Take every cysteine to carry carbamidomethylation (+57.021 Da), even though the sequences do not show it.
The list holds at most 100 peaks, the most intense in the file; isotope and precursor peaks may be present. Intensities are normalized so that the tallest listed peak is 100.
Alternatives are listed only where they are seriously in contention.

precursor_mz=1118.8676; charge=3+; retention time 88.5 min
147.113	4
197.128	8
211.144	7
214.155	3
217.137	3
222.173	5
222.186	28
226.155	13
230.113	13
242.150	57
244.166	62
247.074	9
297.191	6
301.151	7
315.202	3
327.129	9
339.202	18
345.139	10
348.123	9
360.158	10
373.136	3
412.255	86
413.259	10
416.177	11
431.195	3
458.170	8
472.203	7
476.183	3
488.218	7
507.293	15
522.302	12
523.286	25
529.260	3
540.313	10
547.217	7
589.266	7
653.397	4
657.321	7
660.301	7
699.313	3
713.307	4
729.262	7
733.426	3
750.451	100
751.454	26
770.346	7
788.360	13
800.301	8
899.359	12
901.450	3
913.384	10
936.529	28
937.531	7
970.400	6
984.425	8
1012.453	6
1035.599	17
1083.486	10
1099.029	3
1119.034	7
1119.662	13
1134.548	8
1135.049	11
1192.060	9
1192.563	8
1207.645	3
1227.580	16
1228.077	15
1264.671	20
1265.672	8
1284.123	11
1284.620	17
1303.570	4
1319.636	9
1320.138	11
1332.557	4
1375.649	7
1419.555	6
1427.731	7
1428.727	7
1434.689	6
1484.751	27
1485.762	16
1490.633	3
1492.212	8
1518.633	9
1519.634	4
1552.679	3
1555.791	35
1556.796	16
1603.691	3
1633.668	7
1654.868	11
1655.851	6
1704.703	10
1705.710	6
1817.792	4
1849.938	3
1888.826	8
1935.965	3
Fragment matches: 147.11 y1; 244.17 y2; 315.20 y3; 412.26 y4; 540.31 y5; 653.40 y6; 750.45 y7; 936.53 y8; 1035.60 y9; 1207.65 y11; 1264.67 y12; 1427.73 y13; 1484.75 y14; 1555.79 y15; 1654.87 y16; 1935.97 y19; 1099.03 y21^2+; 1134.55 y22^2+; 1192.06 y23^2+; 1227.58 y24^2+; 1284.12 y25^2+; 1319.64 y26^2+; 242.15 b3; 488.22 b5; 589.27 b6; 788.36 b8; 901.45 b9; 226.16 y2-H2O; 297.19 y3-H2O; 523.29 y5-NH3; 733.43 y7-NH3; 699.31 b7-H2O; 770.35 b8-H2O; 214.16 a3; 211.14 internal-PI; 230.11 internal-TQ; 247.07 internal-MD; 301.15 internal-TQA; 327.13 internal-DTQ-H2O; 339.20 internal-PIQ; 345.14 internal-DTQ; 348.12 internal-MDT; 360.16 internal-IMD; 416.18 internal-DTQA; 431.20 internal-AIMD; 476.18 internal-MDTQ; 507.29 internal-PIQPA; 413.26 y4 M+1; 751.45 y7 M+1; 937.53 y8 M+1; 1135.05 y22^2+ M+1; 1192.56 y23^2+ M+1; 1228.08 y24^2+ M+1; 1265.67 y12 M+1; 1284.62 y25^2+ M+1; 1320.14 y26^2+ M+1; 1428.73 y13 M+1; 1485.76 y14 M+1; 1556.80 y15 M+1
Suggested sequence: GAIMDTQALADACTSGHVAGYGGDVWPIQPAPK
Probability: 99%
Elemental formula: C146H224N40O47S2; Theoretical neutral mass: 3353.5809 Da; Precursor mass error: +0.0 ppm; Cleavages seen: 25 of 32; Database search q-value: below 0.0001; Taxon: Cajanus cajan; Neutral mass: 3353.581 Da

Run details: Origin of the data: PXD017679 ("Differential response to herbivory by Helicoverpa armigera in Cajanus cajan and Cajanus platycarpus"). The sample was sourced from Cajanus cajan. Conditions of this sample: material: leaf. Peptides were generated by digestion with trypsin. The instrument was Q Exactive HF.